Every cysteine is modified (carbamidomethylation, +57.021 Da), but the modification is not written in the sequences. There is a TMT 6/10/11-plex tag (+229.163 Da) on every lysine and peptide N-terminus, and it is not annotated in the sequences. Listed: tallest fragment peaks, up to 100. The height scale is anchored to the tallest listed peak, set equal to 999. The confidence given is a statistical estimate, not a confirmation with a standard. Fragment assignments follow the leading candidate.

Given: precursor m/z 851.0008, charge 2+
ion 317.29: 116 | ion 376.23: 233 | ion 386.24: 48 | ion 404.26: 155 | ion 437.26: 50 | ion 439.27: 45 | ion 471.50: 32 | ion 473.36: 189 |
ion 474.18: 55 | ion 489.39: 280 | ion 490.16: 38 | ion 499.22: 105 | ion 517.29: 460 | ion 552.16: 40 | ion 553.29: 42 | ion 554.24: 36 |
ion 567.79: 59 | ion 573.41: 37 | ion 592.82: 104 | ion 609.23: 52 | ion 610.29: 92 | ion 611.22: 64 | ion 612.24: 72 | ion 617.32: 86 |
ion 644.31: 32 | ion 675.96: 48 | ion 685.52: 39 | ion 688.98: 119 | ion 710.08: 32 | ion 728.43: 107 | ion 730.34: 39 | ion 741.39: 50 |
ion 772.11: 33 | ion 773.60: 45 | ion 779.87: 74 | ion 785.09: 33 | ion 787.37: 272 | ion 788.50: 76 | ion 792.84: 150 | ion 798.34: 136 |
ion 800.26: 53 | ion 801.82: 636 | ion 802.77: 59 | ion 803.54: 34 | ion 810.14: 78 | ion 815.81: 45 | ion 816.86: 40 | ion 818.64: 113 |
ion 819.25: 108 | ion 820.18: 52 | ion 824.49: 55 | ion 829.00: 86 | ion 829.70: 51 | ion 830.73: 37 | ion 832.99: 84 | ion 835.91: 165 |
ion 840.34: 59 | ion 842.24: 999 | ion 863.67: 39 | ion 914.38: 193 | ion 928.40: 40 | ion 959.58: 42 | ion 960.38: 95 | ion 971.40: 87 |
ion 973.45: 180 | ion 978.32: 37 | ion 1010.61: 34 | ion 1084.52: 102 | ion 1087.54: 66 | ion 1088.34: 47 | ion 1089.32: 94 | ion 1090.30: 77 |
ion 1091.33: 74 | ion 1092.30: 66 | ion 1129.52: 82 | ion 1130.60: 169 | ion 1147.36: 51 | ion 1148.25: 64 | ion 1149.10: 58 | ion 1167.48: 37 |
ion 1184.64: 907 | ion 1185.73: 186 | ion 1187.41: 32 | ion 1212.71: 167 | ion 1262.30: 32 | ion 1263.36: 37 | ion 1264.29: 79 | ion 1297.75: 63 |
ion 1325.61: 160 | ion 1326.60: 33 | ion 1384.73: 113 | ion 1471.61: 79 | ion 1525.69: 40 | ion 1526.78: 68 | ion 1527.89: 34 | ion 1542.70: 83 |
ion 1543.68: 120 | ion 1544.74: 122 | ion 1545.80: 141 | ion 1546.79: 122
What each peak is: 317.29 is b_1; 376.23 is y_1 or a_2; 386.24 is b_2-H2O; 404.26 is b_2; 489.39 is y_2; 499.22 is b_3-H2O; 517.29 is b_3; 592.82 is y_9++; 617.32 is y_3; 728.43 is b_5; 730.34 is y_4; 787.37 is y_5; 788.50 is y_5 M+1; 842.24 is p-H2O++; 914.38 is b_7; 971.40 is b_8; 973.45 is y_7; 1084.52 is b_9; 1087.54 is y_8; 1088.34 is y_8 M+1; 1184.64 is y_9; 1185.73 is y_9 M+1; 1212.71 is b_10; 1325.61 is b_11; 1326.60 is b_11 M+1; 1384.73 is y_11
Leading candidate: SSLPNGEGLQLK
ID confidence: very high, 99%
PTMs: only the fixed ones
Precursor mass error: -0.2 ppm
Explained intensity: 49%
Bond coverage: 10 of 11
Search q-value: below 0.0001
Protein: Protein phosphatase 1H (Ppm1h, Q3UYC0)
Residues: 122-133
Taxon: Mus musculus
Precursor neutral mass: 1699.987 Da
Stretches of unproven order: G6-E7

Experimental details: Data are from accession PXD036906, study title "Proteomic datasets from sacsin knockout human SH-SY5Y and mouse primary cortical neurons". The biological material was derived from Mus musculus. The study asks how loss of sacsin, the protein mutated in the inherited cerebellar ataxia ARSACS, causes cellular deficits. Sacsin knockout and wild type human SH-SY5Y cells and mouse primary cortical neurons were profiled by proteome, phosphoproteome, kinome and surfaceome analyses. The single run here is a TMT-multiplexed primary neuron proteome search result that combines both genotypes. Digestion: trypsin. Fragmented using CID. Fragment masses are of low resolution, good to about 0.5 m/z.